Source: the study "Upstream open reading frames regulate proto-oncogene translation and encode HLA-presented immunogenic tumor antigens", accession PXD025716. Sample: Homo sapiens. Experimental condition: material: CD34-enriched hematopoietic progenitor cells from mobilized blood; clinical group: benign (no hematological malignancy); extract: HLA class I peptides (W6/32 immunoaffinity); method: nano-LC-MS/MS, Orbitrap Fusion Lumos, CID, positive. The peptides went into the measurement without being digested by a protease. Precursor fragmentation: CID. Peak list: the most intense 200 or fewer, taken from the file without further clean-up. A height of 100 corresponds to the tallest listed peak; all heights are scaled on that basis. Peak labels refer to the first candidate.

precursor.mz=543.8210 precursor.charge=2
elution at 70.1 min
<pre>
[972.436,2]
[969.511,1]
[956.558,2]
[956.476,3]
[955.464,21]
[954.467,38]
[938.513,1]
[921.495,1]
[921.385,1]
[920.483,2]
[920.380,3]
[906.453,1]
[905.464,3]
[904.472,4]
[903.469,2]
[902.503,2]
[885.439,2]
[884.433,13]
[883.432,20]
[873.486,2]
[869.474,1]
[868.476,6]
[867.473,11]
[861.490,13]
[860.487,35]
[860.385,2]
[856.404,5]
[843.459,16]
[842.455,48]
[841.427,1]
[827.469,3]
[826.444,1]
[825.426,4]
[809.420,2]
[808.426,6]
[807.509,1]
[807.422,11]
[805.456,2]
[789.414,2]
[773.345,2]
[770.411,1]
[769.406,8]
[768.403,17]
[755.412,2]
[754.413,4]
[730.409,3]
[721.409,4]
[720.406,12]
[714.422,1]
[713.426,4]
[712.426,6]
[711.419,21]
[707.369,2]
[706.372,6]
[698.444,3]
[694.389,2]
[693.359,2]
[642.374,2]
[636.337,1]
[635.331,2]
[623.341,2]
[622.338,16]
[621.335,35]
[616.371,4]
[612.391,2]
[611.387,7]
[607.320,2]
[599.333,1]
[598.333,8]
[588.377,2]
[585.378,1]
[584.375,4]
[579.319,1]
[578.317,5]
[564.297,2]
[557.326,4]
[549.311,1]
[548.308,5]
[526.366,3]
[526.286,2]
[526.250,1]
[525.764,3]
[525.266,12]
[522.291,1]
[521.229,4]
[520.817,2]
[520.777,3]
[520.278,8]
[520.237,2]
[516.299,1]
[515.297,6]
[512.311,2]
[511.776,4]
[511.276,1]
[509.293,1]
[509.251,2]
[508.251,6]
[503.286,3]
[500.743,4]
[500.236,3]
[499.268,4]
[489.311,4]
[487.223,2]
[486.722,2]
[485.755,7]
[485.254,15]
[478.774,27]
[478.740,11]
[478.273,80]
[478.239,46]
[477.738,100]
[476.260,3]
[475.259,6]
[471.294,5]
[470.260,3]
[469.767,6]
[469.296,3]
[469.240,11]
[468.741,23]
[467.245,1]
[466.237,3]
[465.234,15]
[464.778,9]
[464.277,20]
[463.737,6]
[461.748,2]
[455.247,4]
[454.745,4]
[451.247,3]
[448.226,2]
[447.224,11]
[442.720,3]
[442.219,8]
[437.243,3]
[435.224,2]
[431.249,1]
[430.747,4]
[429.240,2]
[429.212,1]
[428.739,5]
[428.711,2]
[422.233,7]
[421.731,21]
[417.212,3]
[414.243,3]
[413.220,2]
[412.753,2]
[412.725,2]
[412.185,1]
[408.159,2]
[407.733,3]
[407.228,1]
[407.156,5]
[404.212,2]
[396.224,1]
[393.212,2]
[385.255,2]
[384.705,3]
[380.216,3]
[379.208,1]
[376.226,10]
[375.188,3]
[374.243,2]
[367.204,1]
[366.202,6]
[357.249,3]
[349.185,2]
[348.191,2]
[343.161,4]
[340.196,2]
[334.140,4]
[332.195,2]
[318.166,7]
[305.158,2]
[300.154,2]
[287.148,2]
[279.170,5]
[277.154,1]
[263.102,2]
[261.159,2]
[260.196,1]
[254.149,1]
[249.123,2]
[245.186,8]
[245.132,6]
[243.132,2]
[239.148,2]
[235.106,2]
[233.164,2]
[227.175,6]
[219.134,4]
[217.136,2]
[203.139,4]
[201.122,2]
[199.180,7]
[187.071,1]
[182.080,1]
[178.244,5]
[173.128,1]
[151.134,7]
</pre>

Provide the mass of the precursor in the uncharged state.
1085.627 Da, calculated as (m/z − 1.00728) × 2.

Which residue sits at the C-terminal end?
L/I, that is, leucine or isoleucine.

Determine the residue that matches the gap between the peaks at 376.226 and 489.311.
The gap amounts to 113.085; the matching residue is leucine or isoleucine (L/I) at residue mass 113.084.

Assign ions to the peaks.
* 227.175 = y2-H2O
* 245.186 = y2
* 376.226 = y3
* 412.725 = b7-H2O++
* 413.220 = b7-NH3++
* 421.731 = b7++
* 422.233 = b7++ isotope
* 478.273 = b8++
* 478.774 = b8++ isotope
* 489.311 = y4
* 499.268 = b4
* 588.377 = y5
* 598.333 = b5
* 599.333 = b5 isotope
* 694.389 = b6-NH3
* 711.419 = b6
* 712.426 = b6 isotope
* 713.426 = b6 2nd isotope
* 825.426 = b7-NH3
* 842.455 = b7
* 843.459 = b7 isotope
* 938.513 = b8-NH3

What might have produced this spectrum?
QRDVVIMLL
How sure: 98%
Apparently also in the isolation window: IQHDLIFSL (2+), giving y2 219.134, y3 366.202, b3 379.208, b5 607.320, b6 720.406, b7 867.473